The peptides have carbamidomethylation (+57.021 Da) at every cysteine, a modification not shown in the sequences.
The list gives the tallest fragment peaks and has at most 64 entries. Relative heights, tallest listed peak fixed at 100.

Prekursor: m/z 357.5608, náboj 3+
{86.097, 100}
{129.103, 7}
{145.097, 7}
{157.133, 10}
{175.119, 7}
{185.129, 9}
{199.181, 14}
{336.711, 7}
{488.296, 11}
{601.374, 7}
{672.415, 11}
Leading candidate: LIATAIKNAR
Reliability: probable
Molecular formula: C47H87N15O13
Calculated mass: 1069.6608 Da
Error: -0.2 ppm
Intensity explained: 93%
Bonds covered: 4 of 9
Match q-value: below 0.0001
Measured neutral mass: 1069.661 Da
Residues the ladder does not order: L1-T4, K7-A9
Explained peaks:
mz,ion
86.097,imm L/I
199.181,a2
672.415,y6
488.296,y4
157.133,internal IA-CO
185.129,internal IA
336.711,y6++
601.374,y5
175.119,y1

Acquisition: Organism: Microbacterium sp. Peptides were produced with trypsin as the protease. Data acquired on Q Exactive HF.